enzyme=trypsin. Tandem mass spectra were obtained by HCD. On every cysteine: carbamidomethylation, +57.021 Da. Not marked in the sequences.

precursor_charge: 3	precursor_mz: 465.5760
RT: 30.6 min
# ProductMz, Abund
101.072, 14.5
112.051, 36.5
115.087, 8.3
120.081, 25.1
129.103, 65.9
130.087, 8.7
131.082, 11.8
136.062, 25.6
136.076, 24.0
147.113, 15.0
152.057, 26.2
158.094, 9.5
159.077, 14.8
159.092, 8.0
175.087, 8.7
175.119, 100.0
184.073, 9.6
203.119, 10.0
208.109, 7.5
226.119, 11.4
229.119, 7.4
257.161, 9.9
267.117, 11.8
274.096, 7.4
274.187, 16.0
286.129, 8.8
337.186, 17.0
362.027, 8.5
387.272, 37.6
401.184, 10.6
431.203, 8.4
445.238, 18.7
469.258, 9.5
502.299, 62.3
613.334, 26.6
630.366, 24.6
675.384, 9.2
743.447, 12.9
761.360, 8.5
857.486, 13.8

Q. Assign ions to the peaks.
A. [(101.072, "Q immonium"), (120.081, "F immonium"), (158.094, "y1-NH3"), (175.119, "y1"), (229.119, "int(DL)"), (257.161, "y2-NH3"), (267.117, "a2"), (274.187, "y2"), (387.272, "y3"), (502.299, "y4"), (613.334, "y5-NH3"), (743.447, "y6"), (857.486, "y7")]

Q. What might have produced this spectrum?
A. M[Oxidation]FDKNLQDLVR
Estimated confidence: 99%
Next best: none in contention